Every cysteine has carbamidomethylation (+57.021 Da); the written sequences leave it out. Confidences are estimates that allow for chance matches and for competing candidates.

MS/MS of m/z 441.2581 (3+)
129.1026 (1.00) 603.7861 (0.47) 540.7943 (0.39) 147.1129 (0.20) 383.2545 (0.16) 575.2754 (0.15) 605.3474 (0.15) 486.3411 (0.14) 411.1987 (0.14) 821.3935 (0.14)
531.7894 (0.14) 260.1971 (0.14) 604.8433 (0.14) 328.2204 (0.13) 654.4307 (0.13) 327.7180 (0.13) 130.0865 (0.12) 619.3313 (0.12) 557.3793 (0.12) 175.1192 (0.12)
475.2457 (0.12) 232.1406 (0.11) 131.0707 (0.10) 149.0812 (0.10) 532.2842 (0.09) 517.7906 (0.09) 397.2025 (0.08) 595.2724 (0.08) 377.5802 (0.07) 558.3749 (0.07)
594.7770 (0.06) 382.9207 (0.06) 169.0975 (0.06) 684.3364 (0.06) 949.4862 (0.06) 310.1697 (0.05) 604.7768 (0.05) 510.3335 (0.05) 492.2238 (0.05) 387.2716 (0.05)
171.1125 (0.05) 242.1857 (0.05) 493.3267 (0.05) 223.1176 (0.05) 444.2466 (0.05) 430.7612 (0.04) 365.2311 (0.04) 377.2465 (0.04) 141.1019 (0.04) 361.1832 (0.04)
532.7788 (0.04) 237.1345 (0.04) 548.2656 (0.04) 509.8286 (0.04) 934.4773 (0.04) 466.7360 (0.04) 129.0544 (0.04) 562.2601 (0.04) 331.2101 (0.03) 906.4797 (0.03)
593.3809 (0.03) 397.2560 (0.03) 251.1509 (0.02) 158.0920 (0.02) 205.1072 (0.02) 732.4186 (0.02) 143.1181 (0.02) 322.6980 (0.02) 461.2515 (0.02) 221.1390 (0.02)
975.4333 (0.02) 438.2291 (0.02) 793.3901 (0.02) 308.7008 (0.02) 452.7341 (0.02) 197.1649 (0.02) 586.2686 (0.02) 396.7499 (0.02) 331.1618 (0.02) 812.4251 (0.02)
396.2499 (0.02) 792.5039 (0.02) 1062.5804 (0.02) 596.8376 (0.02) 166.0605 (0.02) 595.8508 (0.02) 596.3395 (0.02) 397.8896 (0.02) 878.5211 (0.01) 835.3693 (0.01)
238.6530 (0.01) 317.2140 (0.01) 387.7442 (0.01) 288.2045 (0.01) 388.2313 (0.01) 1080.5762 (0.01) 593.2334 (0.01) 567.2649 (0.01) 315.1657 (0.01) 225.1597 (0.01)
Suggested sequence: LKSDERPVHIK
Posterior probability: 99%
Competing matches: none close
Theoretical neutral mass: 1320.7514 Da
Mass error: +0.8 ppm
Explained intensity: 37%
Cleavages seen: 7 of 10
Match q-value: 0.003
From protein: E3 ubiquitin-protein ligase TRIM33 (Trim33, Q99PP7)
Protein's organism: Mus musculus
Observed mass: 1320.752 Da
Residues whose order the peaks leave open: S3-D4, E5-R6, P7-V8
Assignments: 129.10: y1-H2O+, 130.09: y1-NH3+, 147.11: y1+, 225.16: b2-NH3+, 242.19: b2+, 260.20: y2+, 331.16: internal KSD, 397.26: y3+, 430.76: y7-H2O++, 444.25: b4+, 531.79: b9++, 532.28: y9-NH3++, 540.79: y9++, 593.38: y5+, 604.84: y10++, 605.35: y10++ 13C, 878.52: y7+, 1062.58: b9+, 1080.58: y9+

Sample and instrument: Sample origin: Mus musculus. Sample details: material: testis lysate; time: 17-18 days postpartum; treatment: anti-DICER immunoprecipitation; extract: immunoprecipitate, on-bead trypsin digest. Cleavage enzyme: trypsin. Note that the data were acquired on Q Exactive HF-X with HCD fragmentation.